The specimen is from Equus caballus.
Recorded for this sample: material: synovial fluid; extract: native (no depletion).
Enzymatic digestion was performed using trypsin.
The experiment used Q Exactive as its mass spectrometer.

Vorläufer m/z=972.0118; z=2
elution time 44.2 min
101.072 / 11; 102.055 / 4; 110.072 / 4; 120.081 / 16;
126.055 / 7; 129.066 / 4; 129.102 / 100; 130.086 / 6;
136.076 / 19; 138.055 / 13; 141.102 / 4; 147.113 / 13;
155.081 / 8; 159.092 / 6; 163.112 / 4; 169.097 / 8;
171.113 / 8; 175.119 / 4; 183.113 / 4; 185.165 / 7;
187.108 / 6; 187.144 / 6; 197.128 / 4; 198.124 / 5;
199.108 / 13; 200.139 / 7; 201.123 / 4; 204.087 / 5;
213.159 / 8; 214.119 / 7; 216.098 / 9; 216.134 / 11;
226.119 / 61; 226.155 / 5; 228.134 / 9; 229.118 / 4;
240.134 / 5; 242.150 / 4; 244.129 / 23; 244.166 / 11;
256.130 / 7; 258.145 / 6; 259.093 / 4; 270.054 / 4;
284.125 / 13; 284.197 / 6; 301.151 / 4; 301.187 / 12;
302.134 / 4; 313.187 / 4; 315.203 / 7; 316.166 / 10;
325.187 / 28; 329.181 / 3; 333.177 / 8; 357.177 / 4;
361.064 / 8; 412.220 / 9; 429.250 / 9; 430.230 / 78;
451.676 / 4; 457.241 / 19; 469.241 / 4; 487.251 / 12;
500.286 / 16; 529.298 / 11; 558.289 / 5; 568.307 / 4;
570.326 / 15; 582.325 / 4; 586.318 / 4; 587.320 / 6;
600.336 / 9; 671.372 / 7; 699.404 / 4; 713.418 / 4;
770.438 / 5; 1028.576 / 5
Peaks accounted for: 102.055 = immonium E, 120.081 = immonium F, 129.102 = a1, 130.086 = y1-NH3, 141.102 = internal PA-CO, 147.113 = y1, 155.081 = internal PG, 169.097 = internal PA, 171.113 = internal AV, 187.108 = internal SV, 197.128 = internal VP, 200.139 = internal NL-CO, 214.119 = internal VN, 216.134 = a2, 226.119 = b2-H2O, 228.134 = internal NL, 244.129 = b2, 256.130 = internal SPA, 258.145 = y2-H2O, 259.093 = internal EE, 284.125 = internal PGE, 284.197 = internal LAV, 301.151 = internal SVN, 315.203 = a3, 316.166 = internal PAF, 325.187 = b3-H2O, 333.177 = y3, 357.177 = internal NLE, 412.220 = y4-H2O, 429.250 = internal PAFL, 430.230 = y4, 457.241 = b4, 500.286 = internal PAFLA, 529.298 = y5, 570.326 = b5, 582.325 = y6-H2O, 600.336 = y6, 713.418 = y7, 1028.576 = y10
Putative IDs: {"(+57.02)-VSVNLEESPAFLAVPGEK": "75%"}
Measured neutral mass: 1942.009 Da